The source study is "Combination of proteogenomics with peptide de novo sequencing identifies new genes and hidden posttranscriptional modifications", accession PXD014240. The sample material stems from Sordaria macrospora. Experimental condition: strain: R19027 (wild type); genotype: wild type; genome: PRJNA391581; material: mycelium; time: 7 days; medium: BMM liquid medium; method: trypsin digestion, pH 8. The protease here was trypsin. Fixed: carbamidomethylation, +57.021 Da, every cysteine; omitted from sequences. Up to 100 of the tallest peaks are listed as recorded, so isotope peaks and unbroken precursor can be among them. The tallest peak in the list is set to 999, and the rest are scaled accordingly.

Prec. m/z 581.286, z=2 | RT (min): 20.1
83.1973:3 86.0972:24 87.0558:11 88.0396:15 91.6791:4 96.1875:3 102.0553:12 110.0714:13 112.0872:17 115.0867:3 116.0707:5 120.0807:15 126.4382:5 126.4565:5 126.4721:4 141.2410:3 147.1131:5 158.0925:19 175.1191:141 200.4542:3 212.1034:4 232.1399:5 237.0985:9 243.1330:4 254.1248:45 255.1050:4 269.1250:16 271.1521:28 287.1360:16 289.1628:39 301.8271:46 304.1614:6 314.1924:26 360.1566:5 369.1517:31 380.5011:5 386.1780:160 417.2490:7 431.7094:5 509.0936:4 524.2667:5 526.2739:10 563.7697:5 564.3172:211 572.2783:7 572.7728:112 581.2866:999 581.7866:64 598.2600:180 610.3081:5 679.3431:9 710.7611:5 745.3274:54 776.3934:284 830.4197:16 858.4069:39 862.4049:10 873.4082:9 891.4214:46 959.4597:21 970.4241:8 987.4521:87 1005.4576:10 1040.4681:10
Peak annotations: 175.1191 y1 +R, 304.1614 y2 +E, 417.2490 y3 +L, 564.3172 y4 +F, 679.3431 y5 +D, 776.3934 y6 +P, 891.4214 y7 +D, 524.2667 y8²⁺ +R, 271.1521 b2 +NR, 386.1780 b3 +D, 598.2600 b5 +PD, 745.3274 b6 +F, 858.4069 b7 +L, 987.4521 b8 +E, 158.0925 y1-NH3, 287.1360 y2-NH3, 873.4082 y7-H2O, 254.1248 b2-NH3, 369.1517 b3-NH3, 970.4241 b8-NH3, 87.0558 a1, 830.4197 a7, 959.4597 a8, 572.2783 precursor-H2O²⁺, 572.7728 precursor-NH3²⁺, 581.2866 precursor²⁺, 243.1330 LE internal, 360.1566 PDF internal, 86.0972 L/I immonium, 88.0396 D immonium, 102.0553 E immonium, 112.0872 R-NH3 immonium, 120.0807 F immonium, 581.7866 precursor²⁺ iso1
Interpretation: NRDPDFLER
Probability correct: 0.99
Elemental formula: C49H76N16O17
Matched intensity: 91%
Backbone bonds with an ion: 8 of 8
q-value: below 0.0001
Protein match: Alpha-aminoadipate reductase (SMACR_01210, A0A8S8ZNX2)
Species: Sordaria macrospora